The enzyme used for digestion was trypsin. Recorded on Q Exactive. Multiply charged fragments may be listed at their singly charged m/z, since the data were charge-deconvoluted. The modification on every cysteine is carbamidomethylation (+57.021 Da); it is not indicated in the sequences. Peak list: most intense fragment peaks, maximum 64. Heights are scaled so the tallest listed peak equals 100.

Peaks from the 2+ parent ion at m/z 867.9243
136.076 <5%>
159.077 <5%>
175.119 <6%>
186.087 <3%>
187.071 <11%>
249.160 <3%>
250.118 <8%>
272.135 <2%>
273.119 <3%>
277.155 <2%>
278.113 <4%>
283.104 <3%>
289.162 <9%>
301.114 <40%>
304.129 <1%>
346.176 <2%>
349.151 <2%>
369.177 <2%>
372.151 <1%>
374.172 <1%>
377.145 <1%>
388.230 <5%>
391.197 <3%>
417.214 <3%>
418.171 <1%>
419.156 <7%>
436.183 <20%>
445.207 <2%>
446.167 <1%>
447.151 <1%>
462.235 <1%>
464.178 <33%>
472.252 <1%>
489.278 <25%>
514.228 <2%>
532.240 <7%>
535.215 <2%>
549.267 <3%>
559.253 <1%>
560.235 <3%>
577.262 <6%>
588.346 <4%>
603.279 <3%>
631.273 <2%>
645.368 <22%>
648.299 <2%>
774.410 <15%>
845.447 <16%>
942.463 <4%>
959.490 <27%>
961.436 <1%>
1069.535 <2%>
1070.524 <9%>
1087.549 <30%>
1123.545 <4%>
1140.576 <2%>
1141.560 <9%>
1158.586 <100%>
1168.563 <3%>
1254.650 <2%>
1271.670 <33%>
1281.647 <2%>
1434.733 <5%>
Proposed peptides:
1. DANYIAQNAEGVTVNR, 99%
Formula: C72H115N23O27; Calculated mass: 1733.8333 Da; Intensity explained: 92%
Annotated peaks:
136.076 <5%> Imm-Y
159.077 <5%> a2
175.119 <6%> y1
186.087 <3%> AN internal
187.071 <11%> b2
249.160 <3%> YI-CO internal
250.118 <8%> NY-CO internal
272.135 <2%> y2-NH3
273.119 <3%> a3
277.155 <2%> YI internal
278.113 <4%> NY internal
283.104 <3%> b3-H2O
289.162 <9%> y2
301.114 <40%> b3
304.129 <1%> ?
346.176 <2%> ?
349.151 <2%> ANY internal
369.177 <2%> ?
372.151 <1%> NAEG internal
374.172 <1%> ?
377.145 <1%> ?
388.230 <5%> y3
391.197 <3%> NYI internal
417.214 <3%> ?
418.171 <1%> ?
419.156 <7%> ?
436.183 <20%> a4
445.207 <2%> ?
446.167 <1%> b4-H2O
447.151 <1%> b4-NH3
462.235 <1%> ANYI internal
464.178 <33%> b4
472.252 <1%> y4-NH3
489.278 <25%> y4
514.228 <2%> ?
532.240 <7%> ?
535.215 <2%> ?
549.267 <3%> a5
559.253 <1%> b5-H2O
560.235 <3%> b5-NH3
577.262 <6%> b5
588.346 <4%> y5
603.279 <3%> ?
631.273 <2%> b6-NH3
645.368 <22%> y6
648.299 <2%> b6
774.410 <15%> y7
845.447 <16%> y8
942.463 <4%> y9-NH3
959.490 <27%> y9
961.436 <1%> b9
1069.535 <2%> y10-H2O
1070.524 <9%> y10-NH3
1087.549 <30%> y10
1123.545 <4%> ?
1140.576 <2%> y11-H2O
1141.560 <9%> y11-NH3
1158.586 <100%> y11
1168.563 <3%> ?
1254.650 <2%> y12-NH3
1271.670 <33%> y12
1281.647 <2%> ?
1434.733 <5%> y13